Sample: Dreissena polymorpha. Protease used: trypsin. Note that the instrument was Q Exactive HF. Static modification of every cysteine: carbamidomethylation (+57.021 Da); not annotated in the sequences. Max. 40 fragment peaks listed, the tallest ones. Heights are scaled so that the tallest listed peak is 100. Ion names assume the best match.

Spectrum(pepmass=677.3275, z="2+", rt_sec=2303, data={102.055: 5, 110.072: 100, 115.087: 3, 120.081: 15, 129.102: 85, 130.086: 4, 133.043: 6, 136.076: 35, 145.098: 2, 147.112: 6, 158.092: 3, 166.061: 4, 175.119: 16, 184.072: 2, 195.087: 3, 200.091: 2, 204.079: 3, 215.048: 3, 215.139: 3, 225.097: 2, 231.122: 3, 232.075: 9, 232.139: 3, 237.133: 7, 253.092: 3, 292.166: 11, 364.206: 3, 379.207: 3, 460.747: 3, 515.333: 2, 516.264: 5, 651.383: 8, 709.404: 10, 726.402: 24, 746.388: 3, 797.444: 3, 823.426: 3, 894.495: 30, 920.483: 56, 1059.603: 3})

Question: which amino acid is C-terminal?
R, that is, arginine.

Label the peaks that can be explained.
175.12 [y1 +R], 232.14 [y2 +G], 379.21 [y3 +F], 516.26 [y4 +H], 726.40 [y6 +PL], 797.44 [y7 +A], 894.50 [y8 +P], 232.08 [b2 +AC], 158.09 [y1-NH3], 204.08 [a2], 110.07 [immonium H], 120.08 [immonium F], 133.04 [immonium C(cam)]

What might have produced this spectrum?
ACNNPAPLHFGR (firm)